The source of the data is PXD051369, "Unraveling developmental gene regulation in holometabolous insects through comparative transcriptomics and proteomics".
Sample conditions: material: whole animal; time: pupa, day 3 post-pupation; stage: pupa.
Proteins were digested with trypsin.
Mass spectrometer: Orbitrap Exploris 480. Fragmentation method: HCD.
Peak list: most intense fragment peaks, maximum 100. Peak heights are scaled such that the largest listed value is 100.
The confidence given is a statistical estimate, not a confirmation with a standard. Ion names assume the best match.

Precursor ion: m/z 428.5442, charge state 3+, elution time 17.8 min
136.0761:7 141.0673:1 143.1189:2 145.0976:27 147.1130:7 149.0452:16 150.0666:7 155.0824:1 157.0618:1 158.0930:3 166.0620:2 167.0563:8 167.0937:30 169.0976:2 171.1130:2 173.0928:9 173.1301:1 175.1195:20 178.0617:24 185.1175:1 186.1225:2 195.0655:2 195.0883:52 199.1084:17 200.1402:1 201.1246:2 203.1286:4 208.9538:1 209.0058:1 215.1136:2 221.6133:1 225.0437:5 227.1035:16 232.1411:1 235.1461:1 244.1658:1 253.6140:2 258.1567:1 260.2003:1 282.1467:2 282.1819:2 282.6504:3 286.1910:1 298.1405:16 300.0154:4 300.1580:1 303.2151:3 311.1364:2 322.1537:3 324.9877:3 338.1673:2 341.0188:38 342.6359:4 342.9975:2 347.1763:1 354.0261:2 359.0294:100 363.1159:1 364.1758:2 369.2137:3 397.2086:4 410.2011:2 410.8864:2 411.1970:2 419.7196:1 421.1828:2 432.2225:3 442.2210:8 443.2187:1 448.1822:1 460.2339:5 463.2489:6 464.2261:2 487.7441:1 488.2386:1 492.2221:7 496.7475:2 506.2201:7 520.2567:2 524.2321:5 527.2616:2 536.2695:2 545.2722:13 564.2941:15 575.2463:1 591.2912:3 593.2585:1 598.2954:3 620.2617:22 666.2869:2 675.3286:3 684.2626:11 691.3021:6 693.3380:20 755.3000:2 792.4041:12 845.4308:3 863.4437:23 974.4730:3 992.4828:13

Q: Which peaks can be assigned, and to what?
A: 175.1195 y1 | 303.2151 y2 | 463.2489 y3 | 564.2941 y4 | 282.6504 y4²⁺ | 693.3380 y5 | 347.1763 y5²⁺ | 792.4041 y6 | 863.4437 y7 | 432.2225 y7²⁺ | 992.4828 y8 | 496.7475 y8²⁺ | 545.2722 y9²⁺ | 195.0883 b2 | 421.1828 b4 | 492.2221 b5 | 591.2912 b6 | 411.1970 b8²⁺ | 158.0930 y1-NH3 | 286.1910 y2-NH3 | 675.3286 y5-H2O | 338.1673 y5-H2O²⁺ | 845.4308 y7-H2O | 974.4730 y8-H2O | 487.7441 y8-H2O²⁺ | 488.2386 y8-NH3²⁺ | 536.2695 y9-H2O²⁺ | 167.0937 a2 | 464.2261 a5 | 282.1467 internal EAV-H2O | 298.1405 internal PEA | 300.1580 internal EAV | 397.2086 internal PEAV

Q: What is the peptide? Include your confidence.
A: GHPEAVETC(+57.02)KR [99%]

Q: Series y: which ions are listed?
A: y1, y2, y3, y4, y5, y6, y7, y8 and y9.

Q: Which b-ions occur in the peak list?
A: b2, b4, b5, b6 and b8.

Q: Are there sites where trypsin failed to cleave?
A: Missed cleavages: 1; C-terminal to K10.

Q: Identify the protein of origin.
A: Bombyx homolog of P-element somatic inhibitor (BmPSI, A8R081), residues 458 to 468; it is shared, with other genes numbering 1.